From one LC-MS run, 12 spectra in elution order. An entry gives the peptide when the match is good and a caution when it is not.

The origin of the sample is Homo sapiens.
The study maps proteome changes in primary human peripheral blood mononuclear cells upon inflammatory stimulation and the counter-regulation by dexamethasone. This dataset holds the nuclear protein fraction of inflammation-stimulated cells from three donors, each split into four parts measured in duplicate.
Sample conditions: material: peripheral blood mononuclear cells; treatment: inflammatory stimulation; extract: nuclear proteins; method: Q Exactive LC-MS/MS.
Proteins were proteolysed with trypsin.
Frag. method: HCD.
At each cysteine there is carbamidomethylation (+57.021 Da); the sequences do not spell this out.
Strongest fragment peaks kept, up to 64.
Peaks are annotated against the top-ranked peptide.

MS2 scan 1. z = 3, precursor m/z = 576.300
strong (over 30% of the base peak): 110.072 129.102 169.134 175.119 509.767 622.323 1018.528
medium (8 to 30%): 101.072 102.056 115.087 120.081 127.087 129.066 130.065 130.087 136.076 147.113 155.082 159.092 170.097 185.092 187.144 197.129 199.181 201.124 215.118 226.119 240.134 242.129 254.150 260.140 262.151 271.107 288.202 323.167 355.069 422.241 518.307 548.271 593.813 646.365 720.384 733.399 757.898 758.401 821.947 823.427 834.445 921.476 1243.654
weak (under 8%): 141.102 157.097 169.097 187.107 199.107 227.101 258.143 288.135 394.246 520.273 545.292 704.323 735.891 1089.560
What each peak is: y1 175.119; y4 518.307; y5 646.365; y6 733.399; y7 834.445; y8 921.476; y9 1018.528; y9²⁺ 509.767; y10 1089.560; y10²⁺ 545.292; y11²⁺ 593.813; y12 1243.654; y12²⁺ 622.323; y14²⁺ 720.384; b2 288.135; a2 260.140; int. GPA 226.119; int. PVG 254.150; int. PVGPA 422.241; imm. Q 101.072; imm. W 159.092
Match: WTPVGPAPSTSQSQKR
Conf.: near certain
PTMs: none

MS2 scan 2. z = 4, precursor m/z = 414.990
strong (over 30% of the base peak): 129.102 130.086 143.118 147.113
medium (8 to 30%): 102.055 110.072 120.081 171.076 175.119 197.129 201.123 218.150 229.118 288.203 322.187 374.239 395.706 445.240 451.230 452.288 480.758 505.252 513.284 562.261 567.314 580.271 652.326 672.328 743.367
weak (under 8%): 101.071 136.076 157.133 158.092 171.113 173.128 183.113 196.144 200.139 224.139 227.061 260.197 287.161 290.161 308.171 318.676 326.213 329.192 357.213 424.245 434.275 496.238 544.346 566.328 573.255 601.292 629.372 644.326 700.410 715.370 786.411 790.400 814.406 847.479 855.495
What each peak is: y1 147.113; y2 218.150; y7 790.400; y7²⁺ 395.706; y8²⁺ 445.240; y9²⁺ 480.758; y1-H2O 129.102; y1-NH3 130.086; y2-H2O 200.139; y2-NH3 201.123; y6-NH3 672.328; b2-H2O 224.139; b4-NH3 452.288; b5-H2O 566.328; b5-NH3 567.314; a1 101.071; imm. E 102.055
Match: QLKVDLAVTRDEAAK
Conf.: very likely
PTMs: none

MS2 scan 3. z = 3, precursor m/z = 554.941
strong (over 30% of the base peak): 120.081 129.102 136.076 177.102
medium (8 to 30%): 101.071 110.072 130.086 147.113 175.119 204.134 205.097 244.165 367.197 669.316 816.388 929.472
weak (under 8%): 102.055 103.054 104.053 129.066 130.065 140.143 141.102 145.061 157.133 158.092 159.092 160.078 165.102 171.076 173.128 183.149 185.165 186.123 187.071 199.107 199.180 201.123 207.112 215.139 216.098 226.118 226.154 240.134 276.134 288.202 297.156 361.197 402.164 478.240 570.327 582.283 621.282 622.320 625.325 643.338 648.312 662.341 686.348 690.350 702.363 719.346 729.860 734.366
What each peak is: y1 147.113; y2 204.134; y3 367.197; y5 582.283; y6 669.316; y7 816.388; y8 929.472; y11²⁺ 622.320; y13²⁺ 686.348; y14²⁺ 729.860; b2 205.097; y1-H2O 129.102; y1-NH3 130.086; y2-H2O 186.123; a2 177.102; int. GA 129.066; int. SG 145.061; int. GE 187.071; int. SQ 216.098; imm. Q 101.071; imm. E 102.055; imm. F 120.081; imm. Y 136.076
Match: GFSGAGEKLFSSQYGK
Conf.: near certain
PTMs: none

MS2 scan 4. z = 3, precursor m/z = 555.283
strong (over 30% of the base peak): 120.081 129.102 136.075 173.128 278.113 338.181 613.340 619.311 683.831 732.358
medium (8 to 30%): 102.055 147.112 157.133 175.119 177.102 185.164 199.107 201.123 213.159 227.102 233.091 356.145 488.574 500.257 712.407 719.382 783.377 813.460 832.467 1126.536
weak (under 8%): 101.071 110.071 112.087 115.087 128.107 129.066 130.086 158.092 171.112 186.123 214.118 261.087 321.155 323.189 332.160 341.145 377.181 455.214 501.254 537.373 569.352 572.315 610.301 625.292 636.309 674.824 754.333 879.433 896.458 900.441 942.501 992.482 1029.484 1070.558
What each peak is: y1 175.119; y2 338.181; y5 625.292; y6 754.333; y10²⁺ 619.311; y11²⁺ 683.831; y12²⁺ 732.358; y12³⁺ 488.574; b2 201.123; y1-NH3 158.092; y2-NH3 321.155; y8-NH3 992.482; y10-H2O²⁺ 610.301; y11-H2O²⁺ 674.824; a2 173.128; int. PE-CO 199.107; int. PE 227.102; int. PEE 356.145; int. PEEV 455.214; imm. E 102.055; imm. R-NH3 112.087; imm. Y 136.075
Match: SLPEEVVRETGEYR
Conf.: near certain
PTMs: none

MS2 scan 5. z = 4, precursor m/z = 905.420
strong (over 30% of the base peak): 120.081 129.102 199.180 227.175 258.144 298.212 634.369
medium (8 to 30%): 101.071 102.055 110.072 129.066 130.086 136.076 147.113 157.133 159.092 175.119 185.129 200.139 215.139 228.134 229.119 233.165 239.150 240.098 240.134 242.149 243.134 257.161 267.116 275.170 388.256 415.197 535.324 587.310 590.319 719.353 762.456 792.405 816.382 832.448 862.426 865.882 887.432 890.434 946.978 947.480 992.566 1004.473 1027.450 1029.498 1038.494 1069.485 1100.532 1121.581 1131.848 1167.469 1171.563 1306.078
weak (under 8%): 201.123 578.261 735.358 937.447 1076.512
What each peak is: y1 147.113; y2 275.170; y3 388.256; y4 535.324; y6 762.456; y15²⁺ 890.434; y16²⁺ 946.978; b2 227.175; b3 298.212; y1-H2O 129.102; y1-NH3 130.086; y2-H2O 257.161; y2-NH3 258.144; a2 199.180; int. AG 129.066; int. LA-CO 157.133; int. LA 185.129; int. QV-CO 200.139; int. DI-CO 201.123; int. LE-CO 215.139; int. QV 228.134; int. DI 229.119; int. IQ 242.149; int. LE 243.134; imm. Q 101.071; imm. E 102.055; imm. H 110.072; imm. F 120.081; imm. Y 136.076; y16²⁺ 13C 947.480
Match: ILALESADGHGGCSAGN[Deamidated]DIGPYGERDDQQVFIQK
Conf.: toss-up
Competing matches: ILALESADGHGGCSAGNDIGPYGERDDQQVFIQK picked at isotope +1 (long shot)

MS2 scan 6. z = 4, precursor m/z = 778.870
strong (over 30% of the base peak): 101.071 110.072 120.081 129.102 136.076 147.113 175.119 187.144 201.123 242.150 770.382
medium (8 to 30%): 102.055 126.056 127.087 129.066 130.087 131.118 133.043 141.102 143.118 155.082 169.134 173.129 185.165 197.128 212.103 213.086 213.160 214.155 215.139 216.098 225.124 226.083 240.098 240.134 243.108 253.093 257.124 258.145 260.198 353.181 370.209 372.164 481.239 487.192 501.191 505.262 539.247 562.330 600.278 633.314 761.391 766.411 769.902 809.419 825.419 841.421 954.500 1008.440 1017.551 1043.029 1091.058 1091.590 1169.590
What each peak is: y1 147.113; y4 505.262; y5 633.314; y6 770.382; y7 841.421; y8 954.500; y10 1169.590; y13²⁺ 769.902; b3 372.164; b4 487.192; b5 600.278; y1-H2O 129.102; y1-NH3 130.087; y2-NH3 258.145; y13-NH3²⁺ 761.391; y14-NH3²⁺ 825.419; b9-H2O²⁺ 501.191; int. GSA 216.098; int. QLQ 370.209; imm. Q 101.071; imm. E 102.055; imm. H 110.072; imm. C(cam) 133.043; imm. Y 136.076
Match: AYHDLCDGSANQLQQLQSQLAHQTEQK picked at isotope +1
Conf.: very likely
PTMs: only the fixed ones

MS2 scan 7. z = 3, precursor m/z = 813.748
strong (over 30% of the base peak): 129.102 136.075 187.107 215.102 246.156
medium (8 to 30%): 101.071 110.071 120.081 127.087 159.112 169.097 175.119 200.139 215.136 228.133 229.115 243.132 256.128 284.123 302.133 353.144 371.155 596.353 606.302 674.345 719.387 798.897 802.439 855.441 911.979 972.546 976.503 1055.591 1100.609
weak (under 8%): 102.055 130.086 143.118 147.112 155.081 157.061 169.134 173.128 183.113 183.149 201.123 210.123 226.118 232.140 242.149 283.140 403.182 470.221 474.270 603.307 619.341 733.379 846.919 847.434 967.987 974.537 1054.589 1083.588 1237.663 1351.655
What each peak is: y1 175.119; y2 246.156; y4 474.270; y5 603.307; y6 674.345; y7 802.439; y9 972.546; y10 1100.609; y11 1237.663; y11²⁺ 619.341; y13²⁺ 733.379; y14²⁺ 798.897; y15²⁺ 855.441; y16²⁺ 911.979; y17²⁺ 976.503; b2 215.102; b3 302.133; y15-NH3²⁺ 846.919; y17-NH3²⁺ 967.987; b3-H2O 284.123; b4-H2O 371.155; b5-H2O 470.221; a2 187.107; int. KA 200.139; int. EL 243.132; int. SSVE 403.182; imm. Q 101.071; imm. E 102.055; imm. H 110.071
Match: DVSSVELLMNNHQGIKAEIDAR
Conf.: near certain
PTMs: none

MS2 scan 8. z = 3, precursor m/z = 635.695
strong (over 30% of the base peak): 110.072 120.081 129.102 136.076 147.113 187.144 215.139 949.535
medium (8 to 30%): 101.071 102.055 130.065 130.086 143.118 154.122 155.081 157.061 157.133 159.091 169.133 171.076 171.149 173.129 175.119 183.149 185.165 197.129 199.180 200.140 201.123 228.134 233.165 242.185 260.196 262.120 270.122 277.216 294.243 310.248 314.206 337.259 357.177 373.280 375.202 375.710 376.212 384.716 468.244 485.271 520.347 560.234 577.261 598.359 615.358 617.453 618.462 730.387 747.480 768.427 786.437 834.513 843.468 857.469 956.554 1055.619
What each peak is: y1 147.113; y2 260.196; y3 373.280; y3²⁺ 187.144; y4 520.347; y6 747.480; y7 834.513; y8 949.535; b2 242.185; b4 485.271; b5 598.359; b7 786.437; b8 857.469; b9 956.554; y1-H2O 129.102; y1-NH3 130.086; b4-NH3 468.244; b7-H2O 768.427; b7-H2O²⁺ 384.716; int. IEN 357.177; int. LNF 375.202; imm. E 102.055; imm. F 120.081
Match: KIENLTSAVN[Deamidated]SLNFIIK
Conf.: near certain
PTMs: deamidation on N10

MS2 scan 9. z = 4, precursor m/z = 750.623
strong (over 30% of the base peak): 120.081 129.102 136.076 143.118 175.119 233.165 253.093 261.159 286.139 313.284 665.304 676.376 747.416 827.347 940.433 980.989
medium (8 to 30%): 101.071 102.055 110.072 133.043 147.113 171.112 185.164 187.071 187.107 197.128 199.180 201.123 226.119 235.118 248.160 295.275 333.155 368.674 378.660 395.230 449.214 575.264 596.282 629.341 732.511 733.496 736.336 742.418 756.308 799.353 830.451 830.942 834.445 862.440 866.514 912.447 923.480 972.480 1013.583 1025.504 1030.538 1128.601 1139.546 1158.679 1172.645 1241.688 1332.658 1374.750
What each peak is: y1 147.113; y2 248.160; y3 395.230; y5 629.341; y6 742.418; y9 1158.679; y11 1374.750; y14²⁺ 830.451; y16²⁺ 923.480; y17²⁺ 980.989; y18²⁺ 1030.538; b2 253.093; b4 449.214; b5 596.282; b6 756.308; b6²⁺ 378.660; b7 827.347; b8 940.433; y1-H2O 129.102; y17-NH3²⁺ 972.480; a7 799.353; int. GEV 286.139; int. PVFCA 575.264; imm. E 102.055; imm. H 110.072; imm. F 120.081; imm. C(cam) 133.043
Match: DHPVFCALVN[Deamidated]GEGEVTDFLRLPHFTK
Conf.: near certain
PTMs: deamidation on N10

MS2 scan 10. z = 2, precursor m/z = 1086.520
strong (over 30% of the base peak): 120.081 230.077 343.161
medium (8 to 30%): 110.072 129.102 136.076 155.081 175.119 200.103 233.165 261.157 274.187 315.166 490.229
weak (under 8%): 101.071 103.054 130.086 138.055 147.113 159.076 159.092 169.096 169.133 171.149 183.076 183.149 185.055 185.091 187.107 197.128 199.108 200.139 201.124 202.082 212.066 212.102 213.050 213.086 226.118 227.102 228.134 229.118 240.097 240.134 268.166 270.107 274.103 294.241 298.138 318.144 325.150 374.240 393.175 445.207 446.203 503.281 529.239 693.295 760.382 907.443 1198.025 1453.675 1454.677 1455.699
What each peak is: y1 147.113; y2 261.157; y3 374.240; y4 503.281; y6 760.382; y7 907.443; b2 230.077; b3 343.161; b4 490.229; y1-H2O 129.102; y1-NH3 130.086; b2-H2O 212.066; b2-NH3 213.050; b3-H2O 325.150; a2 202.082; a3 315.166; int. PG 155.081; int. DP-CO 185.091; int. NI-CO 200.139; int. ID-CO 201.124; int. DP 213.086; int. NI 228.134; int. ID 229.118; int. DPG 270.107; int. PGY 318.144; int. YQT 393.175; int. PGYQ 446.203; imm. Q 101.071; imm. F 120.081; imm. Y 136.076
Match: DNIFIDPGYQTFEQELNK picked at isotope +1
Conf.: very likely
PTMs: none

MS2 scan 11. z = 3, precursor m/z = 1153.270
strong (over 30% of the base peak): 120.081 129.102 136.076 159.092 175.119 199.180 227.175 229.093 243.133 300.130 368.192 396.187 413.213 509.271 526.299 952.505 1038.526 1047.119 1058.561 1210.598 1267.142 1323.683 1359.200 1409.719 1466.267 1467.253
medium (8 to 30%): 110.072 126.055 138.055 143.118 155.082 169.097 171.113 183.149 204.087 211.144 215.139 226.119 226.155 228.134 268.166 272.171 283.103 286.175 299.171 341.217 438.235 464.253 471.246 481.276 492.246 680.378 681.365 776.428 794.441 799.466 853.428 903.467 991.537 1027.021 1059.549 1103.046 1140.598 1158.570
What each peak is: y1 175.119; y8 991.537; y15²⁺ 853.428; y17²⁺ 952.505; y19²⁺ 1038.526; y20²⁺ 1103.046; y22²⁺ 1210.598; y23²⁺ 1267.142; y24²⁺ 1323.683; y25²⁺ 1359.200; y26²⁺ 1409.719; y27²⁺ 1466.267; b2 227.175; b3 341.217; b5 526.299; y21-NH3²⁺ 1158.570; b4-NH3 438.235; b5-NH3 509.271; b8-NH3 794.441; a2 199.180; int. VA-CO 143.118; int. VA 171.113; int. IT 215.139; int. IN 228.134; int. NN 229.093; int. EL 243.133; int. AIT-H2O 268.166; int. AIT 286.175; int. NAI 299.171; int. NNA 300.130; int. INNA 413.213; imm. F 120.081
Match: LINNAITALLSQEGDVVASNAELESQFQAVRR picked at isotope +1
Conf.: likely
Competing matches: LINN[Deamidated]AITALLSQEGDVVASNAELESQFQAVRR (long shot)

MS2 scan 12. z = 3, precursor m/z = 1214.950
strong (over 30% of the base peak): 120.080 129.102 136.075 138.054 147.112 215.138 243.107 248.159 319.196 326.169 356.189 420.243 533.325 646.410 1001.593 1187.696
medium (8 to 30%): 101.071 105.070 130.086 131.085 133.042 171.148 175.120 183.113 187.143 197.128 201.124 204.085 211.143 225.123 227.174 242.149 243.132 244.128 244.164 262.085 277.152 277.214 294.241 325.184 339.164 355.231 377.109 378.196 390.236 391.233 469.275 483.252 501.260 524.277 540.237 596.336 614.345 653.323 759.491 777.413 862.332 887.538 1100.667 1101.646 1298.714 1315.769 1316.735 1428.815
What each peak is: y1 147.112; y2 248.159; y3 319.196; y4 420.243; y5 533.325; y6 646.410; y7 759.491; y9 1001.593; y10 1100.667; y11 1187.696; y12 1316.735; b2 243.132; y1-H2O 129.102; y1-NH3 130.086; y12-H2O 1298.714; b2-H2O 225.123; b3-H2O 326.169; b7-H2O 862.332; a2 215.138; int. TV-H2O 183.113; int. TV 201.124; int. LL 227.174; int. QL 242.149; int. NQ 243.107; int. KD 244.128; int. TC 262.085; int. LY 277.152; int. QLL 355.231; int. NQL 356.189; int. TCD 377.109; int. LYL 390.236; int. NQLL 469.275; imm. Q 101.071; imm. F 120.080; imm. C(cam) 133.042; imm. Y 136.075
Match: EITCDNFDETVKDGVTLYLLQ[Deamidated]SVNQLLLTATK
Conf.: long shot
Competing matches: EITCDNFDETVKDGVTLYLLQSVNQLLLTATK picked at isotope +1 (long shot); EITCDN[Deamidated]FDETVKDGVTLYLLQSVNQLLLTATK (long shot)